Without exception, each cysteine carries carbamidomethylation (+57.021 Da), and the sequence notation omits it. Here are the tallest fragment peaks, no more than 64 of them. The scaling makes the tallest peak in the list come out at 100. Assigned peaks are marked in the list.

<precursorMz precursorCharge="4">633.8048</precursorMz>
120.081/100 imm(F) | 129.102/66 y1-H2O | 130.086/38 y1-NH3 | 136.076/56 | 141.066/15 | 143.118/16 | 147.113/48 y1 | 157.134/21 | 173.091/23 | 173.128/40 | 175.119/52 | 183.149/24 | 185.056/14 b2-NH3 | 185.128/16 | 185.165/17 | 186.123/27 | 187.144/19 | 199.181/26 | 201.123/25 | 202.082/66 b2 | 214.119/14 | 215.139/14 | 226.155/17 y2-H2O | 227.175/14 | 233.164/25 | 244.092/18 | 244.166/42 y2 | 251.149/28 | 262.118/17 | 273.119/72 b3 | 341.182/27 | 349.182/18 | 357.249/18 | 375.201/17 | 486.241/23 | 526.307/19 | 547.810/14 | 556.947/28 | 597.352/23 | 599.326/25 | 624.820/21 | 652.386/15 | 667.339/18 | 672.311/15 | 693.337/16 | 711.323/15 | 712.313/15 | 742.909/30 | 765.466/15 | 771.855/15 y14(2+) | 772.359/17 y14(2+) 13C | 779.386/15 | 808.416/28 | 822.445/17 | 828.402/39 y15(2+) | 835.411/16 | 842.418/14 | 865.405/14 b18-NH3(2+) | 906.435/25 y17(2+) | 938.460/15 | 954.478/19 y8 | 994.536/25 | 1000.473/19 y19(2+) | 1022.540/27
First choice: SNAIFGMGVLAEHGGHPAQ[Deamidated]EHFPK - high
Molecular formula: C113H166N32O33S
Monoisotopic mass: 2531.2016 Da
Backbone bonds with an ion: 9 of 23
Protein: Importin-4 (IPO4, Q8TEX9)
Precursor neutral mass: 2531.190 Da

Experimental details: Taxonomy: Homo sapiens. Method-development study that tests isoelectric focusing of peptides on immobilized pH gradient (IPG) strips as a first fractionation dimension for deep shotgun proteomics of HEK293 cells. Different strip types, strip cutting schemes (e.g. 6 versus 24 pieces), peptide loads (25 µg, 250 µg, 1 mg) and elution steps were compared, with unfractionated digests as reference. Experimental condition: run type: fraction series; strain: HEK293; material: cells; dose: 250 µg peptide; fraction: 06. Enzyme used for proteolysis: trypsin. Precursor fragmentation: HCD.